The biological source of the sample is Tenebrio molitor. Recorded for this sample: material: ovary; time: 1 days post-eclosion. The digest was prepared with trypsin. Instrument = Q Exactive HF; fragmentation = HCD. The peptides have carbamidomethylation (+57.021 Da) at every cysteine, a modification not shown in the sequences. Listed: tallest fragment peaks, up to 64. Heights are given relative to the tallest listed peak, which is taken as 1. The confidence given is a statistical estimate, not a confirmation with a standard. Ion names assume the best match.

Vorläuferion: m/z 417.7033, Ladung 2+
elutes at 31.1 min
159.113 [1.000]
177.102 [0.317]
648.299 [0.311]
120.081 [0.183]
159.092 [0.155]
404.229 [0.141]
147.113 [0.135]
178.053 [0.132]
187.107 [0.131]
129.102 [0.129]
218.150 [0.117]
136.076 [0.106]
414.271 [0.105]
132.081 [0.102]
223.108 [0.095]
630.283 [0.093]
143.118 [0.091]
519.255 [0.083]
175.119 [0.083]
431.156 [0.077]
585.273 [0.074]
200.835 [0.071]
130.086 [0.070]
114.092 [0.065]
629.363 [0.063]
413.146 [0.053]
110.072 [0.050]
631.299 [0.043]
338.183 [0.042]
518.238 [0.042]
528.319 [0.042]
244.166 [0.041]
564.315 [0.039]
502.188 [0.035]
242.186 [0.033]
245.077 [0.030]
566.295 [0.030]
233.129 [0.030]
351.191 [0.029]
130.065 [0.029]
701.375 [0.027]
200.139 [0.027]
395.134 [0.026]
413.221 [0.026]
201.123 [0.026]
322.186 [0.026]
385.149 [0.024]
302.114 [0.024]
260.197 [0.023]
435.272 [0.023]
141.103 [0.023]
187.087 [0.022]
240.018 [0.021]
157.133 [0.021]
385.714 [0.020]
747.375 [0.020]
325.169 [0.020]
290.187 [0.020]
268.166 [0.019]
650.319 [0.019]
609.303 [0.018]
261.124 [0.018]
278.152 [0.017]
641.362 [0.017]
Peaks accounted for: y1 (147.113), y2 (218.150), y3 (404.229), y4 (519.255), y5 (648.299), b2 (187.107), y1-18 (129.102), y1-17 (130.086), y2-18 (200.139), y2-17 (201.123), y5-18 (630.283), a2 (159.113), int. ED (245.077), int. DW (302.114), int. EDW-18 (413.146), int. EDW (431.156), imm(W) (159.092)
Candidates:
1. SVEDWAK [secure]
Modified residues: none
Calculated mass: 833.3919 Da
Precursor mass error: +0.1 ppm
Share of listed intensity explained: 52%
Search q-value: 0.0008
Protein's organism: Tenebrio molitor
Neutral mass: 833.392 Da